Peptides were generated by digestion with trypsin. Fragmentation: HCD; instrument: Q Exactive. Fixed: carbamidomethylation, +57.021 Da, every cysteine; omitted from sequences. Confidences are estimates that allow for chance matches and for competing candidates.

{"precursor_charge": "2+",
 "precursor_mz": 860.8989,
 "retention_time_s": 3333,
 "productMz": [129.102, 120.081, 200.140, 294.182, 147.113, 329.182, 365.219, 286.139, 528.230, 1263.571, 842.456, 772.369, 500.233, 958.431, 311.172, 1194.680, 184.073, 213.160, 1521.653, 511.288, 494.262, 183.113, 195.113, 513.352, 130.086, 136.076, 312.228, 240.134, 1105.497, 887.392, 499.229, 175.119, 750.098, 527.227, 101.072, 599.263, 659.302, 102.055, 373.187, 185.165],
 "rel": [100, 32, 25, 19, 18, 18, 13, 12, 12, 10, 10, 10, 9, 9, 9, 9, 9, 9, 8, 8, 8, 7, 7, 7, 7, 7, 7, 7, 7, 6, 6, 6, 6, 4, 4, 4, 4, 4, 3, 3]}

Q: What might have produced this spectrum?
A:
1) AKEEGTFADFMEAFK	almost certain, 99%

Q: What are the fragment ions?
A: y1 (147.11), y2 (294.18), y3 (365.22), y4 (494.26), y6 (772.37), y7 (887.39), y8 (958.43), y9 (1105.50), y11 (1263.57), y13 (1521.65), b2 (200.14), b3 (329.18), y1-H2O (129.10), y1-NH3 (130.09), b2-NH3 (183.11), b3-H2O (311.17), b6-NH3 (599.26), imm E (102.06), imm F (120.08)

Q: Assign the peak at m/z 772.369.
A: m/z 772.369 is labelled y6, which refers to the last 6 residues (FMEAFK), charge 1+.